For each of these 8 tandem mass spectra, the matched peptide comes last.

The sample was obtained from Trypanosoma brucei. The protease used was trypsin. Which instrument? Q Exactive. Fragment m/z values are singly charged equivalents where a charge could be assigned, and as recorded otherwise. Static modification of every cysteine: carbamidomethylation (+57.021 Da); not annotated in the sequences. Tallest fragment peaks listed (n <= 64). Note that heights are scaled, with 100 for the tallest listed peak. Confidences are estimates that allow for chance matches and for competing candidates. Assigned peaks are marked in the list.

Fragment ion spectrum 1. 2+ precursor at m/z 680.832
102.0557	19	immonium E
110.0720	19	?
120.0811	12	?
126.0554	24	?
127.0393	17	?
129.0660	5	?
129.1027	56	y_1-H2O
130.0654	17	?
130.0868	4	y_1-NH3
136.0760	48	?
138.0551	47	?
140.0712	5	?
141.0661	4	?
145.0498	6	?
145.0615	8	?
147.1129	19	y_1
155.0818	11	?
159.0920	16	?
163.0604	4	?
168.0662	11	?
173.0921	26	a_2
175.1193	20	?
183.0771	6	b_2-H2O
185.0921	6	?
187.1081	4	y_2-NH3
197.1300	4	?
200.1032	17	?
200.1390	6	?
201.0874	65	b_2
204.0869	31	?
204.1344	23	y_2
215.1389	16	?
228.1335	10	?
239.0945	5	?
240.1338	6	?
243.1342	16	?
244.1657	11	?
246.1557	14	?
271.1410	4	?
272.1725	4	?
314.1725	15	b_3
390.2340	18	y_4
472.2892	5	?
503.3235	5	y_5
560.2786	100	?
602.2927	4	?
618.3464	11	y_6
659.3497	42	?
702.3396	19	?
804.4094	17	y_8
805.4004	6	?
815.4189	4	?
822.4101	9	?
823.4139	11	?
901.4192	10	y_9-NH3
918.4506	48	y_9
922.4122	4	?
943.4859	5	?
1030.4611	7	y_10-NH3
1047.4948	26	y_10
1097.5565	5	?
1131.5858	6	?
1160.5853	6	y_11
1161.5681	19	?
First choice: AELENGEDLSVGK [0.99]

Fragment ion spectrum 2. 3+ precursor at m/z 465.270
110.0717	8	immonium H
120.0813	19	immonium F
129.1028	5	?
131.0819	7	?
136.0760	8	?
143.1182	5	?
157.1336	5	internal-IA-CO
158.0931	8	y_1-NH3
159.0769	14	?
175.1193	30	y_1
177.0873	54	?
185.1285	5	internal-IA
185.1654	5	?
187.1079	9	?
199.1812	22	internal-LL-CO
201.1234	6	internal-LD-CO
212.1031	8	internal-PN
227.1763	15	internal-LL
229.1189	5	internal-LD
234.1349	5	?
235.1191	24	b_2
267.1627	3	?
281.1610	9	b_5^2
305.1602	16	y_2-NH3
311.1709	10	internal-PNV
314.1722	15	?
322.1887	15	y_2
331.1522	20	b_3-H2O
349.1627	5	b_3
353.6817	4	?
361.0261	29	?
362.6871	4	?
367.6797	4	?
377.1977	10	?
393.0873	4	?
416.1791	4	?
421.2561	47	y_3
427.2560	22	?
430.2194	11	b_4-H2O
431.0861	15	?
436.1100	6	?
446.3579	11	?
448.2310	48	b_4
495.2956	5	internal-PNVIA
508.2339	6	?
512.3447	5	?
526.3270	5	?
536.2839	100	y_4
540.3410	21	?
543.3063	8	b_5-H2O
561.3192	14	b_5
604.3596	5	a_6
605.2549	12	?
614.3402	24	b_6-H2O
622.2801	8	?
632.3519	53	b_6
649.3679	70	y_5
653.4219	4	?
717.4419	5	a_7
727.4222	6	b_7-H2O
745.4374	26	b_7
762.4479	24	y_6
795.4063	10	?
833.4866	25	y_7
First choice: HPNVIALLDVFR [0.99]

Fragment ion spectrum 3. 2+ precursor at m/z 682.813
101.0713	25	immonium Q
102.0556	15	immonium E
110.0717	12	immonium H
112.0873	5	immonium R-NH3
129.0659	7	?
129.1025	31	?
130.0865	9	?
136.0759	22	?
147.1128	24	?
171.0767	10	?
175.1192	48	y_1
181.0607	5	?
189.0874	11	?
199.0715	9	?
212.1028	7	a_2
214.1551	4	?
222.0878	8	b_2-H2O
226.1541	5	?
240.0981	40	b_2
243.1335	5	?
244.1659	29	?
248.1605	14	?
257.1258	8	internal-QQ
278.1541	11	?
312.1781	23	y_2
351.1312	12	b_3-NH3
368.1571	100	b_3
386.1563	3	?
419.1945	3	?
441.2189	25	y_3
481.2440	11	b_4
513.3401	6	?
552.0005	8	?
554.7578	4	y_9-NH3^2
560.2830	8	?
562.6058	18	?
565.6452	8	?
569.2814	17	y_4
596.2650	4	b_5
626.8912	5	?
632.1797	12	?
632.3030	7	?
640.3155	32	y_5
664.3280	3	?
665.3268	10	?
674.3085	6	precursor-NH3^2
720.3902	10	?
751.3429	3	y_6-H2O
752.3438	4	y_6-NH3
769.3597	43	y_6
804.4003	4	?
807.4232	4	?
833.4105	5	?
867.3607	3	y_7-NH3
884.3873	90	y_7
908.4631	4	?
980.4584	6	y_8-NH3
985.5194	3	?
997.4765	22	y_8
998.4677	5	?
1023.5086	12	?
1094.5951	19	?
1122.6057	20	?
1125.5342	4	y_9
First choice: (pyro)-QQQLDEAQEHR [0.99]

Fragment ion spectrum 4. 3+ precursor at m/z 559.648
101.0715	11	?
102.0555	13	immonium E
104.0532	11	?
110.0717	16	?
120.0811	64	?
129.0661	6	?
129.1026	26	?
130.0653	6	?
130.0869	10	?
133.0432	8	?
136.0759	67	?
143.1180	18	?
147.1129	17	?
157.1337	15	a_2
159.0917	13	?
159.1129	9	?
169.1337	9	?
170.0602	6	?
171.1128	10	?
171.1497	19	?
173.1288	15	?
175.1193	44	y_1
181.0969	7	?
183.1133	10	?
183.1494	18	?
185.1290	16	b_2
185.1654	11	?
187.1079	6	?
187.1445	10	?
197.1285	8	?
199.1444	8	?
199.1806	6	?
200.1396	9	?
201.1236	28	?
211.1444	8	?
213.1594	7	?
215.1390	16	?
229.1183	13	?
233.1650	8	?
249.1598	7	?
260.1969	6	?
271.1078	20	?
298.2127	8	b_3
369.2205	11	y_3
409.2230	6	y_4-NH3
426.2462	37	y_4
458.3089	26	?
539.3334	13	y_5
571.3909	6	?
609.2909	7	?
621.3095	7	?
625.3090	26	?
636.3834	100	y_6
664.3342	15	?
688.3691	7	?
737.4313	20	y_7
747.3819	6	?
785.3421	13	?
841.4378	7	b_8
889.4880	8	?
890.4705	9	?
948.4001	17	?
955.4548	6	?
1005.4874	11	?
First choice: LAIVNSNEVTPLGPPR [0.99]

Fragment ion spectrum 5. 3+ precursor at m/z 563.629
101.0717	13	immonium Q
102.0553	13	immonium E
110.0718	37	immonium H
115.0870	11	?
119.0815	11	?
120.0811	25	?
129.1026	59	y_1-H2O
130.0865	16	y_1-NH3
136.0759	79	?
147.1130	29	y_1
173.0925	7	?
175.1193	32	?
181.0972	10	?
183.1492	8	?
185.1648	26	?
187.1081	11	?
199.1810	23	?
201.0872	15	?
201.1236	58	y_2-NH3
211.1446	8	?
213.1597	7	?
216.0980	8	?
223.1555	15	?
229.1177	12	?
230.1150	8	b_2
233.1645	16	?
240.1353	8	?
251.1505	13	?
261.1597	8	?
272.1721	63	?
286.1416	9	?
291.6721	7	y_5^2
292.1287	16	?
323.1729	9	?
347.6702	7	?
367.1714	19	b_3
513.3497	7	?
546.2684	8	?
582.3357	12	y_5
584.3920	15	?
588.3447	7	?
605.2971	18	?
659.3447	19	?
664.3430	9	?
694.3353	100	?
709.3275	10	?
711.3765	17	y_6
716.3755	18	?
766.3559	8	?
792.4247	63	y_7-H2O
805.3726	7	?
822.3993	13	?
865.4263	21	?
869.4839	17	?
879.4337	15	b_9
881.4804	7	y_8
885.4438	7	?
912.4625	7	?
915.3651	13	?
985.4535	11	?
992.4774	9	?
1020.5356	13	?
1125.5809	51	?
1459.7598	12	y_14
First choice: TQHIGAAEAVEHLNAK [0.90]

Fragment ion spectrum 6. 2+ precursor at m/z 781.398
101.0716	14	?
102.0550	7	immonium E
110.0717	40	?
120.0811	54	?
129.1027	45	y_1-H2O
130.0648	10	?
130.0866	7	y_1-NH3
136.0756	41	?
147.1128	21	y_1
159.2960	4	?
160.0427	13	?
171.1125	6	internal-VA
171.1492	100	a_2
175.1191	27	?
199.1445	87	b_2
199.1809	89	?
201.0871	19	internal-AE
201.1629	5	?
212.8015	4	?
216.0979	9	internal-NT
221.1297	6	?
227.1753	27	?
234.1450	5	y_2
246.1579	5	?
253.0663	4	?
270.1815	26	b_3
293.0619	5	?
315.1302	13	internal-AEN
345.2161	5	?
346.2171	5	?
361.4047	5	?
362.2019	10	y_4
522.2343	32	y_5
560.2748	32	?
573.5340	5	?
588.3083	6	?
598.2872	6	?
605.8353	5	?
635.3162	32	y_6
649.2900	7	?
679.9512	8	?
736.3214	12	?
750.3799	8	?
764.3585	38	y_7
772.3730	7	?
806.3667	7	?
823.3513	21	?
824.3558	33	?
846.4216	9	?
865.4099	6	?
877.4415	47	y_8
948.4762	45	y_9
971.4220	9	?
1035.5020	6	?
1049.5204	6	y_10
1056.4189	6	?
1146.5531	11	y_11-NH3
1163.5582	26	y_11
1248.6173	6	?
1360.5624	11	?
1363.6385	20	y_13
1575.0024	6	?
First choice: VVAENTAIELCGASK [0.99]

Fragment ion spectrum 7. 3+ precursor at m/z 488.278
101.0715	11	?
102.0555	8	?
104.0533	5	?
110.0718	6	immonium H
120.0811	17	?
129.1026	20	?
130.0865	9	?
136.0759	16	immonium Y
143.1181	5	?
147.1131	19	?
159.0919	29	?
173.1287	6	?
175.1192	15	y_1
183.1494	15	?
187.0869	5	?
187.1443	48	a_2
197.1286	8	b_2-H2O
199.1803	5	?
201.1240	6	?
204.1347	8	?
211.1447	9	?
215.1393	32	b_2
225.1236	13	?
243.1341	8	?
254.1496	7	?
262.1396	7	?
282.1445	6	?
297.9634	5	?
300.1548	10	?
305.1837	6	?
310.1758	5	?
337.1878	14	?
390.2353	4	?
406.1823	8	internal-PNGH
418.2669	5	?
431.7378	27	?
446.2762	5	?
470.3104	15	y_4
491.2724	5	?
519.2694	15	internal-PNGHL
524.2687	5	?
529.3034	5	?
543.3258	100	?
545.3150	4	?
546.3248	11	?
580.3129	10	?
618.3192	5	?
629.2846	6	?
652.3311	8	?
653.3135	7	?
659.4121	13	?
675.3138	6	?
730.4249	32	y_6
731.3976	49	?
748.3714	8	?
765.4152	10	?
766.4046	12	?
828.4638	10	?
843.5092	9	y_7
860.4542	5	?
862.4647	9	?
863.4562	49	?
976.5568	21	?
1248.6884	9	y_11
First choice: TLPNGHLPYPVVR [0.90]

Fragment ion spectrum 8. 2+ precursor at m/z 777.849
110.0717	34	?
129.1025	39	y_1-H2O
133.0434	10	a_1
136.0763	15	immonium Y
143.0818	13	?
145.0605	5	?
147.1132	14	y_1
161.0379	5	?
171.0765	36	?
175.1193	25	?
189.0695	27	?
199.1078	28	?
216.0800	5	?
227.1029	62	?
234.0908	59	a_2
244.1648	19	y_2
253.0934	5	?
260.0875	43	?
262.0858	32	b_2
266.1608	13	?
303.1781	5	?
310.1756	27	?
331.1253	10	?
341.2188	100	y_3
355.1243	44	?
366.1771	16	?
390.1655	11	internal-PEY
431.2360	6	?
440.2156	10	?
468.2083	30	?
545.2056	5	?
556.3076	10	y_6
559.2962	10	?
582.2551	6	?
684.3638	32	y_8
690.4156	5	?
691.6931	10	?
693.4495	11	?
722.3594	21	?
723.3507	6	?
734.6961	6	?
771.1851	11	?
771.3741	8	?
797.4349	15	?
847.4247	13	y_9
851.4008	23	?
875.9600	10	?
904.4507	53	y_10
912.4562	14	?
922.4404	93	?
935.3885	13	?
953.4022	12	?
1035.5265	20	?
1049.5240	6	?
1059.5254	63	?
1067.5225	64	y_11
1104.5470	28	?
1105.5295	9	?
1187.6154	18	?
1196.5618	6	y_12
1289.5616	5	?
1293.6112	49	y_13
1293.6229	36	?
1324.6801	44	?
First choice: CTPEYGYGAAGSPPK [0.99]